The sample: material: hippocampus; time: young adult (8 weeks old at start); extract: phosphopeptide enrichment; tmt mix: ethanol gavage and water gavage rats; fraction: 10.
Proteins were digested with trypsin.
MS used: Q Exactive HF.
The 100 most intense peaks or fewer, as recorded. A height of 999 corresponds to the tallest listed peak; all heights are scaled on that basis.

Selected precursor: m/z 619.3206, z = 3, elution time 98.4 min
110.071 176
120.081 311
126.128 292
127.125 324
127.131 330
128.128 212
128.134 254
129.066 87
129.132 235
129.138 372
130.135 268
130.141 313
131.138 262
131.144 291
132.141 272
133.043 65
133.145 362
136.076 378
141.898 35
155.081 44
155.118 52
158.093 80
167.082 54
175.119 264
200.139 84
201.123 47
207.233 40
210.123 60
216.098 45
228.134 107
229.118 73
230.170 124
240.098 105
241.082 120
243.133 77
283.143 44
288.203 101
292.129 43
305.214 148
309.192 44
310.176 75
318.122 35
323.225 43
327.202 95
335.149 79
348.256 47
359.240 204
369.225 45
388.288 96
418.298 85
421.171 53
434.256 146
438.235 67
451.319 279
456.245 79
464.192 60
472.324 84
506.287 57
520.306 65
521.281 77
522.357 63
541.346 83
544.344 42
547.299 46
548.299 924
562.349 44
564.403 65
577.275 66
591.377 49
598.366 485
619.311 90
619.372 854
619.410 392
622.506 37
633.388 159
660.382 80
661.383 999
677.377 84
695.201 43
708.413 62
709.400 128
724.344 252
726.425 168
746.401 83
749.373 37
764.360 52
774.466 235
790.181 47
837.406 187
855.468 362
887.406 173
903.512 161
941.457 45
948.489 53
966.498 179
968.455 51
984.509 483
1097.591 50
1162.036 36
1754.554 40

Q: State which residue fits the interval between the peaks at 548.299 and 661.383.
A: A residue mass of 113.084, that of leucine or isoleucine (L/I), matches the observed gap of 113.084.

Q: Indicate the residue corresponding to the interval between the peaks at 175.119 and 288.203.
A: A difference of 113.084 is observed; it matches leucine or isoleucine (L/I), residue mass 113.084.

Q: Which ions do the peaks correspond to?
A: y1 +R = 175.119; y2 +L = 288.203; y3 +A = 359.240; y4 +I = 472.324; b1 +(+304.21)-E = 434.256; b2 +N = 548.299; b3 +L = 661.383; b4 +L = 774.466; b5 +E = 903.512; y1-NH3 = 158.093; y5-H3PO4 = 541.346; y6-H3PO4 = 598.366; y7-H3PO4 = 726.425; y8-H3PO4 = 855.468; y9-H3PO4 = 984.509; y10-H3PO4 = 1097.591; a2 = 520.306; a3 = 633.388; int(NL-CO) = 200.139; int(NL) = 228.134; int(LE) = 243.133; intact tag = 305.214; reporter ion = 126.128; reporter ion = 127.125; reporter ion = 127.131; reporter ion = 128.128; reporter ion = 128.134; reporter ion = 129.132; reporter ion = 129.138; reporter ion = 130.135; reporter ion = 130.141; reporter ion = 131.138; reporter ion = 131.144; reporter ion = 132.141; reporter ion = 133.145

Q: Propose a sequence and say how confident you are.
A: (+304.21)-ENLLEEQGS(+79.97)IALR
P(correct): 99%

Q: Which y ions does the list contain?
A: y1, y2, y3 and y4.